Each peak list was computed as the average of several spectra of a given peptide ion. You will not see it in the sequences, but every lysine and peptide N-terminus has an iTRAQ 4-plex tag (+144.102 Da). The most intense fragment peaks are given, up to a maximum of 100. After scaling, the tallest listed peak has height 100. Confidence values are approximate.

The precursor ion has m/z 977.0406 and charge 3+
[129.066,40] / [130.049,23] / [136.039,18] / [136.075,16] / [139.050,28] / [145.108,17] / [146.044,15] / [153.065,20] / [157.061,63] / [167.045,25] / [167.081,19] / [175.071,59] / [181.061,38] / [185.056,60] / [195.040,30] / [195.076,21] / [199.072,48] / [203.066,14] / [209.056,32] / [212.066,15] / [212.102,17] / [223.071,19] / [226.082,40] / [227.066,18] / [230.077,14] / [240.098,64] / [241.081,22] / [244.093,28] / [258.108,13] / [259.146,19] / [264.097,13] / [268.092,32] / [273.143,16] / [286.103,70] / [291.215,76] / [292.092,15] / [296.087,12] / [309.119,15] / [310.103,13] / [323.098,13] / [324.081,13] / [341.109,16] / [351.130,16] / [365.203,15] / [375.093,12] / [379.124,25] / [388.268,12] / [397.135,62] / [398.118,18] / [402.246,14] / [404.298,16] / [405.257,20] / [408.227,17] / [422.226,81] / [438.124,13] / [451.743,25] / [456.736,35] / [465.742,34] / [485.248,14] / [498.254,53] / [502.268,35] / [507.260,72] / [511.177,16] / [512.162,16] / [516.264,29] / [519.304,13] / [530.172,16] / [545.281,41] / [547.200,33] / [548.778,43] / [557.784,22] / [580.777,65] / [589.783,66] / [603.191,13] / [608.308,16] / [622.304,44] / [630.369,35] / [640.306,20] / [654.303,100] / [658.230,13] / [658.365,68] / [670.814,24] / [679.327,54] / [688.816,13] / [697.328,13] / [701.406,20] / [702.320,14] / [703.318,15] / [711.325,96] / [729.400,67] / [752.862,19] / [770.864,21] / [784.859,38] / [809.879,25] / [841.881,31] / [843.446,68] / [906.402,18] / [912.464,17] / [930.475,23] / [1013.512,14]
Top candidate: DRELANSTM[Oxidation]ENFNENDDENEES[Phospho]S - 80% or DRELANSTM[Oxidation]ENFNENDDENEESS[Phospho] - 15%
Peaks accounted for, assuming the first:
545.281  b3 +DRE
273.143  b3 2+
658.365  b4 +L
729.400  b5 +A
365.203  b5 2+
843.446  b6 +N
422.226  b6 2+
930.475  b7 +S
465.742  b7 2+
516.264  b8 2+ +T
589.783  b9 2+ +M[Oxidation]
654.303  b10 2+ +E
711.325  b11 2+ +N
784.859  b12 2+ +F
841.881  b13 2+ +N
906.402  b14 2+ +E
175.071  y2-H3PO4
547.200  y5-H3PO4
912.464  b7-H2O
456.736  b7-H2O 2+
1013.512  b8-H2O
507.260  b8-H2O 2+
580.777  b9-H2O 2+
702.320  b11-H2O 2+
630.369  a4
701.406  a5
145.108  intact tag

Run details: The sample was sourced from Plasmodium falciparum. Dissociation method: HCD.